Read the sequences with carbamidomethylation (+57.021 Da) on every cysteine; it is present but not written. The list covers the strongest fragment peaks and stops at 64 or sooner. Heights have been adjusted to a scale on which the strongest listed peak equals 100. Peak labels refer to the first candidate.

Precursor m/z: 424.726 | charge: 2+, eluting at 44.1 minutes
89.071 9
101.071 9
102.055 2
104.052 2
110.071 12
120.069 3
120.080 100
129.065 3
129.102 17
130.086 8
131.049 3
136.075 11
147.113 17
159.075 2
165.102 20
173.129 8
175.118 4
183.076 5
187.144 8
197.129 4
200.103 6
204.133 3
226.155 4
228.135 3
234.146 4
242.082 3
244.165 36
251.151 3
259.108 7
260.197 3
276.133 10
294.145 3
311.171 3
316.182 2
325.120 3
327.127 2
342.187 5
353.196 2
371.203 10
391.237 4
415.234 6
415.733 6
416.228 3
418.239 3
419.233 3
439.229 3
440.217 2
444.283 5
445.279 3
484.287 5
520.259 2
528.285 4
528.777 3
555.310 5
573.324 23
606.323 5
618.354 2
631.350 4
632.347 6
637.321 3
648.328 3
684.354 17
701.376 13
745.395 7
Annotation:
120.080  imm. F
244.165  y2
573.324  y5
684.354  y6-NH3
129.102  y1-H2O
147.113  y1
701.376  y6
276.133  b2
101.071  imm. Q
130.086  y1-NH3
259.108  b2-NH3
555.310  y5-H2O
444.283  y4
342.187  y6-H2O 2+
226.155  y2-H2O
102.055  imm. E
Candidate sequences:
1. FQESLPK, 99%
Modified residues: none | Molecular formula: C39H61N9O12 | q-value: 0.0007 | Neutral mass: 847.437 Da
Looks chimeric with: AQQSLNFIHSK [z=3] - b2 200.103, y2 234.146, y3 371.203, y4 484.287, y5 631.350, y6 745.395

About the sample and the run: Taxonomy: Cricetulus griseus. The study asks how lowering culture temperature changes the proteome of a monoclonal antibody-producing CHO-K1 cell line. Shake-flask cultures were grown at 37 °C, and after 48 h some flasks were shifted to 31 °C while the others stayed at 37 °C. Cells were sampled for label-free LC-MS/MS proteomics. Sample details: strain: CHO-K1 (monoclonal antibody producing); material: cells; medium: SFM-II; treatment: temperature shift to 31 °C. The proteins were cleaved with trypsin. Acquisition details: instrument Orbitrap Eclipse, fragmentation HCD.